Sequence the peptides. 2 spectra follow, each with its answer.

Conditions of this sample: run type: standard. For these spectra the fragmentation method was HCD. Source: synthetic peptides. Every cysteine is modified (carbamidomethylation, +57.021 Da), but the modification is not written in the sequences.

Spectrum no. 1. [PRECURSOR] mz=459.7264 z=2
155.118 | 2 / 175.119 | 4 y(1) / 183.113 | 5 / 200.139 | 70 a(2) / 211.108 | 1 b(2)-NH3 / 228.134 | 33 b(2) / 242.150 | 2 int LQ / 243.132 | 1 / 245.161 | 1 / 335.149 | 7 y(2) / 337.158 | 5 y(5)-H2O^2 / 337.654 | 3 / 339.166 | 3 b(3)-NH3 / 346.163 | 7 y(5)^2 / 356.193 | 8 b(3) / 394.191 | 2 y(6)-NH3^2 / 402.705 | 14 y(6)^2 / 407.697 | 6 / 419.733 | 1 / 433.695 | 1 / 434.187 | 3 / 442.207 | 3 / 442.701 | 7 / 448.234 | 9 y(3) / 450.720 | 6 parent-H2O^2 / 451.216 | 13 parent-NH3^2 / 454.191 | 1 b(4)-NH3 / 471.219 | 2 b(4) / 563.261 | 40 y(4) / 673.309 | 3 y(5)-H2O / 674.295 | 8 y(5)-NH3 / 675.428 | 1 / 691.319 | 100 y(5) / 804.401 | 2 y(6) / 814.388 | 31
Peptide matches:
#1 NLQDLCR, 0.99
Chemical formula: C36H63N13O13S
Monoisotopic mass: 917.4389 Da
Matched intensity: 84%
Backbone bonds with an ion: 6 of 6
Stretches of unproven order: none

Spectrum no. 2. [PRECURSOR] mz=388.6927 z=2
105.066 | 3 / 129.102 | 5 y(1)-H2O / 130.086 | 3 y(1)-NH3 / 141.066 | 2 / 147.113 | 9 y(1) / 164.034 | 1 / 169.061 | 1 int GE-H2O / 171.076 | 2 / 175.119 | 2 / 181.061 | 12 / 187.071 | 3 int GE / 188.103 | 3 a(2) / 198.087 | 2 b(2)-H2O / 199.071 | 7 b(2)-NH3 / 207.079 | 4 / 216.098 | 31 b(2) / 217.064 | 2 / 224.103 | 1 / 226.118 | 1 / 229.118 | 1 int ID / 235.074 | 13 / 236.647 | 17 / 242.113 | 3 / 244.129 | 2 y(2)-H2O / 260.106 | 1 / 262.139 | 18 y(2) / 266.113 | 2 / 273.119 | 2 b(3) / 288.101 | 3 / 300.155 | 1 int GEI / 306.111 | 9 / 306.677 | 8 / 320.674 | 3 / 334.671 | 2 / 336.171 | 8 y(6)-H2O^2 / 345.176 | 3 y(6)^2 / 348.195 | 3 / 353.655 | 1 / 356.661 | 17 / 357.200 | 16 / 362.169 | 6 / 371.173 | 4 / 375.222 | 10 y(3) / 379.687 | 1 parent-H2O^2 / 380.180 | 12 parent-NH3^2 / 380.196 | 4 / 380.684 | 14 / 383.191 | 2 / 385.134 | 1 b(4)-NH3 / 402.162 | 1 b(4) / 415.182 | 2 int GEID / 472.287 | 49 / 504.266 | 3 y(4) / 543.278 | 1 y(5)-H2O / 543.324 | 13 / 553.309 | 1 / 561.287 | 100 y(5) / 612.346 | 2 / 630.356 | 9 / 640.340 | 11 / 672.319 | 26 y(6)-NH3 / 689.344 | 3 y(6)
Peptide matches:
#1 SQGEIDK, 0.99
Chemical formula: C31H53N9O14
Monoisotopic mass: 775.3712 Da
Matched intensity: 51%
Backbone bonds with an ion: 6 of 6
Stretches of unproven order: none